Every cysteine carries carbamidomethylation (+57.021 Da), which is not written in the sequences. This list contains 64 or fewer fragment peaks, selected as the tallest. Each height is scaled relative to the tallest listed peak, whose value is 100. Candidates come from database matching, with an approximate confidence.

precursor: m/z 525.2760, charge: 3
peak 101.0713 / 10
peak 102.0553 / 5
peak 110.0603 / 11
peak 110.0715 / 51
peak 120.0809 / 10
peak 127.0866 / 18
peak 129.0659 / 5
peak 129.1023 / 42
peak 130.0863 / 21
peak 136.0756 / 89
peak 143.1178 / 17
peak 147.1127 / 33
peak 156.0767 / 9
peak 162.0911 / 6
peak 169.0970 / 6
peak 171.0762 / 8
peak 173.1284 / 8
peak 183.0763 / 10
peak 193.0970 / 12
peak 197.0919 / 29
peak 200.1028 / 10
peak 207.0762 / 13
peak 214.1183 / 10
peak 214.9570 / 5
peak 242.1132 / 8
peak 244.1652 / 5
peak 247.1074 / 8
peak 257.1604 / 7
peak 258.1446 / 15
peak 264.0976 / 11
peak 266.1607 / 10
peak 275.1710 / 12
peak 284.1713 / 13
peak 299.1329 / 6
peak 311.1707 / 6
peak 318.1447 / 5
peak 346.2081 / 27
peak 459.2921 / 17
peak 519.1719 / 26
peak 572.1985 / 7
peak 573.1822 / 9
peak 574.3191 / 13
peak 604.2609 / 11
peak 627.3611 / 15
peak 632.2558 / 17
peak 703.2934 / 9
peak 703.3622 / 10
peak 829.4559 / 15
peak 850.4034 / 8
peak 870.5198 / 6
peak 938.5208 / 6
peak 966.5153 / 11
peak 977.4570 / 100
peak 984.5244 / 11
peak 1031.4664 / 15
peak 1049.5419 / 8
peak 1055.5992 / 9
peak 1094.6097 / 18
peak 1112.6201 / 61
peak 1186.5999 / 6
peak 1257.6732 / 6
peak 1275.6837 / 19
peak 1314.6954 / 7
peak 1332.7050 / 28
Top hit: (+26)-QSGYGGQTKPIFHK
Estimated probability: 80%
Precursor neutral mass: 1572.806 Da
Marked peaks: y1+ (147.1127); y2+ (284.1713); y7+ (870.5198); y9+ (1055.5992); y10+ (1112.6201); y11+ (1275.6837); y12+ (1332.7050); b2+ (242.1132); b3+ (299.1329); y1-H2O+ (129.1023); y1-NH3+ (130.0863); y2-H2O+ (266.1607); y10-H2O+ (1094.6097); y11-H2O+ (1257.6732); y12-H2O+ (1314.6954); a1+ (127.0866); a2+ (214.1183); immonium Q (101.0713); immonium H (110.0715); immonium F (120.0809); immonium Y (136.0756)

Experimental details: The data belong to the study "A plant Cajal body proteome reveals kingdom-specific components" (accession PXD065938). Organism(s): Nicotiana benthamiana. Proteolysis was carried out with trypsin. The software merged each recognised isotope cluster into one peak at charge 1.